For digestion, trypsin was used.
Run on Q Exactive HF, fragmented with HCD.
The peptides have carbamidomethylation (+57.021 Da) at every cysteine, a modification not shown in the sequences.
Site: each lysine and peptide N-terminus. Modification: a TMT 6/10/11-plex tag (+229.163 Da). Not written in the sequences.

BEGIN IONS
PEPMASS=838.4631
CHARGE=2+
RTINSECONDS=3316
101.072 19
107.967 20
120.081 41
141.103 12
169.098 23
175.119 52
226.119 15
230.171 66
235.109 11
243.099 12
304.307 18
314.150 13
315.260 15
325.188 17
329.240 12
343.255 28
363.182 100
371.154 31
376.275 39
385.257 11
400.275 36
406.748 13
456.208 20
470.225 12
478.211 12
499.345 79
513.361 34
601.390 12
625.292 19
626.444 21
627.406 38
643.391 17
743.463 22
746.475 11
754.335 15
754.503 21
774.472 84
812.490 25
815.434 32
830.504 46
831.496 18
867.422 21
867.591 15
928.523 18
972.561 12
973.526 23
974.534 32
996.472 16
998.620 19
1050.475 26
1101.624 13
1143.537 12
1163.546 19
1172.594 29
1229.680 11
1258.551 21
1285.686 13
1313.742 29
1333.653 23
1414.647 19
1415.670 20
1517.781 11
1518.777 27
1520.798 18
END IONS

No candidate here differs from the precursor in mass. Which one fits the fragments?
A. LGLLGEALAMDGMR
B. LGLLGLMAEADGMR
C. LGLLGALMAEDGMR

LGLLGALMAEDGMR, candidate C.

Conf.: very strong, 99%
Peak identities: y1 (175.119), y3 (363.182), y4 (478.211), y10 (1050.475), y11 (1163.546), y13 (1333.653), b1 (343.255), b2 (400.275), b3 (513.361), b4 (626.444), b6 (754.503), b7 (867.591), b8 (998.620), b11 (1313.742), a1 (315.260), tag ion (230.171)
Probable co-eluting peptide: VAVPFSPAVGVDFELESFSER, 3+, precursor 837.77. Ions: b3 (499.345), y5 (625.292), b5 (743.463), y6 (754.335), b6 (830.504), y7 (867.422), y9 (1143.537), y12 (1414.647)